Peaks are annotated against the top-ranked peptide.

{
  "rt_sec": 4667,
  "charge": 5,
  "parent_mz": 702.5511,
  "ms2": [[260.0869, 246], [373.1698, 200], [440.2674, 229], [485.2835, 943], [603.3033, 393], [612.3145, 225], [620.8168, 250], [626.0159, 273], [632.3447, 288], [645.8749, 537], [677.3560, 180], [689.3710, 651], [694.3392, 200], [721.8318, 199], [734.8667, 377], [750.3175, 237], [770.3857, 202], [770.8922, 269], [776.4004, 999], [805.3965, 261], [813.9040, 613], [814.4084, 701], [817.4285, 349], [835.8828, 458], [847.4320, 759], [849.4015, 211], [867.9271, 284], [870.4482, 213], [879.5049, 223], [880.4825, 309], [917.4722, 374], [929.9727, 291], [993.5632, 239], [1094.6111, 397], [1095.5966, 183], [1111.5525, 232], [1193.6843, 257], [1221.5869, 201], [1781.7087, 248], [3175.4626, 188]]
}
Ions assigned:
mz,ion
440.2674,y3
612.3145,y5
620.8168,y11++
677.3560,y12++
734.8667,y13++
770.3857,y14++
813.9040,y15++
870.4482,y16++
260.0869,b3
373.1698,b4
721.8318,b14++
835.8828,b16++
805.3965,y15-NH3++
770.8922,y14++ iso1
814.4084,y15++ iso1
Putative IDs:
- SGDIVM(ox)IQSEHTGAIDVLSADLESADLLGDHRK (strong)
PTMs: oxidation on M6
Theoretical neutral mass: 3507.7151 Da
Precursor mass error: +1.1 ppm
Matched intensity: 33%
Backbone bonds with an ion: 12 of 32
Neutral mass: 3507.719 Da

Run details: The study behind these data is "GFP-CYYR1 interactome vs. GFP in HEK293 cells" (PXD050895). Sample from Homo sapiens. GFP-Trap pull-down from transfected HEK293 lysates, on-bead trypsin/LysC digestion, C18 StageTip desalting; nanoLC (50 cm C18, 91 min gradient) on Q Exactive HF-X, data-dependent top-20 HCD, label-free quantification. The sample: strain: HEK293; material: cell lysate; extract: GFP-Trap affinity pull-down. The digestion used trypsin. The measurements used Q Exactive HF-X as the mass spectrometer and HCD for fragmentation.